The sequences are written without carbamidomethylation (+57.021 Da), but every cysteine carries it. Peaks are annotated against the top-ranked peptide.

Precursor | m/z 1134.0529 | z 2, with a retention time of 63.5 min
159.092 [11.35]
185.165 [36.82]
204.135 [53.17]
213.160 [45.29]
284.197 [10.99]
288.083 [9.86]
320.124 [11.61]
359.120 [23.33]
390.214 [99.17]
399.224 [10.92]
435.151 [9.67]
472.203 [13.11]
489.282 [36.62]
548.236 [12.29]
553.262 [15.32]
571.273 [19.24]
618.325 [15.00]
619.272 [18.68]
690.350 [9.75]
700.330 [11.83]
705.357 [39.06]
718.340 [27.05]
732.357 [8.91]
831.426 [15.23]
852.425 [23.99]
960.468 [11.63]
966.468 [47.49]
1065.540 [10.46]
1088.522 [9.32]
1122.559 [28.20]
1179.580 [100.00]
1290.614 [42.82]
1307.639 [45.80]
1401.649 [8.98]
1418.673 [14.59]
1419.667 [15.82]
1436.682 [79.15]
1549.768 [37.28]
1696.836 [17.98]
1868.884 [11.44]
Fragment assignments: 204.135 -> y2, 390.214 -> y3, 489.282 -> y4, 618.325 -> y5, 705.357 -> y6, 852.425 -> y7, 966.468 -> y8, 1065.540 -> y9, 1122.559 -> y10, 1179.580 -> y11, 1307.639 -> y12, 1436.682 -> y13, 1549.768 -> y14, 1696.836 -> y15, 1868.884 -> y17, 213.160 -> b2, 284.197 -> b3, 399.224 -> b4, 571.273 -> b6, 718.340 -> b7, 831.426 -> b8, 960.468 -> b9, 1088.522 -> b10, 1290.614 -> y12-NH3, 1418.673 -> y13-H2O, 1419.667 -> y13-NH3, 553.262 -> b6-H2O, 700.330 -> b7-H2O, 185.165 -> a2, 690.350 -> a7, 288.083 -> internal DGD, 320.124 -> internal GDF, 359.120 -> internal ADGD, 435.151 -> internal DGDF, 159.092 -> immonium W
Call: VLADGDFLEQGGVNFSEVWGK
Assignment confidence: 99%
Theoretical neutral mass: 2266.0906 Da
Intensity explained: 94%
Bonds covered: 17 of 20
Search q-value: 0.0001
Species: Synechocystis sp.
Precursor neutral mass: 2266.091 Da

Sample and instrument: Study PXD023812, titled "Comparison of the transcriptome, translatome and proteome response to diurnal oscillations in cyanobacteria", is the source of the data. The sample was obtained from Synechocystis sp. PCC 6803 substr. GT-I. The sample was digested using trypsin. Run on Q Exactive HF, fragmented with HCD.